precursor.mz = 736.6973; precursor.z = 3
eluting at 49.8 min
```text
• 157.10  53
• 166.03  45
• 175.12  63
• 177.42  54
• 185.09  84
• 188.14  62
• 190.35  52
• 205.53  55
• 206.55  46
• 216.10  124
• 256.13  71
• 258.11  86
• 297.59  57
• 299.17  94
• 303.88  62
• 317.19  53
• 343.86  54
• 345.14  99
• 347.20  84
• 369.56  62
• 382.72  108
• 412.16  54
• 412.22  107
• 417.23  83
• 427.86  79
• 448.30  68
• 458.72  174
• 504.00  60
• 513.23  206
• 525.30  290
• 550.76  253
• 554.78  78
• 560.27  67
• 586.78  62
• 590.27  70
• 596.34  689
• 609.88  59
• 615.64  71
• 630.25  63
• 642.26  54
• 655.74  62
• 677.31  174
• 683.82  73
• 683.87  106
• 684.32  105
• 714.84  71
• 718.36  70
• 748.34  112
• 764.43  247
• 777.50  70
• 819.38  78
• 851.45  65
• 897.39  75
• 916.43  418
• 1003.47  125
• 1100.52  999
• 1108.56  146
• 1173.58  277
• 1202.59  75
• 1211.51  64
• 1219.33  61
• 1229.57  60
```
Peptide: [+57.0215]-VPSALAPASQEPSPAASAEADGK
How sure: strong
Molecular formula: C93H150N26O36
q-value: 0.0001
Source protein: Dynamin-1-like protein (DNM1L, O00429)
Taxon: Homo sapiens
Ions assigned:
```text
• 157.10  53 "b1"
• 166.03  45 "unknown"
• 175.12  63 "unknown"
• 177.42  54 "unknown"
• 185.09  84 "internal PS"
• 188.14  62 "unknown"
• 190.35  52 "unknown"
• 205.53  55 "unknown"
• 206.55  46 "unknown"
• 216.10  124 "internal SQ"
• 256.13  71 "internal PSA"
• 258.11  86 "internal QE"
• 297.59  57 "unknown"
• 299.17  94 "unknown"
• 303.88  62 "unknown"
• 317.19  53 "unknown"
• 343.86  54 "unknown"
• 345.14  99 "internal SQE"
• 347.20  84 "unknown"
• 369.56  62 "unknown"
• 382.72  108 "unknown"
• 412.16  54 "unknown"
• 412.22  107 "b4"
• 417.23  83 "unknown"
• 427.86  79 "unknown"
• 448.30  68 "unknown"
• 458.72  174 "y10^2"
• 504.00  60 "unknown"
• 513.23  206 "internal PASQE"
• 525.30  290 "b5"
• 550.76  253 "y12^2"
• 554.78  78 "unknown"
• 560.27  67 "unknown"
• 586.78  62 "unknown"
• 590.27  70 "y6"
• 596.34  689 "b6"
• 609.88  59 "unknown"
• 615.64  71 "unknown"
• 630.25  63 "unknown"
• 642.26  54 "unknown"
• 655.74  62 "unknown"
• 677.31  174 "y7"
• 683.82  73 "unknown"
• 683.87  106 "unknown"
• 684.32  105 "unknown"
• 714.84  71 "unknown"
• 718.36  70 "unknown"
• 748.34  112 "y8"
• 764.43  247 "b8"
• 777.50  70 "unknown"
• 819.38  78 "y9"
• 851.45  65 "b9"
• 897.39  75 "unknown"
• 916.43  418 "y10"
• 1003.47  125 "y11"
• 1100.52  999 "y12"
• 1108.56  146 "b11"
• 1173.58  277 "unknown"
• 1202.59  75 "unknown"
• 1211.51  64 "unknown"
• 1219.33  61 "unknown"
• 1229.57  60 "y13"
```

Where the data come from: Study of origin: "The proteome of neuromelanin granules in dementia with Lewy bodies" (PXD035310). Sample species: Homo sapiens. The protease used was trypsin. Recorded with HCD fragmentation (instrument: Orbitrap Fusion Lumos).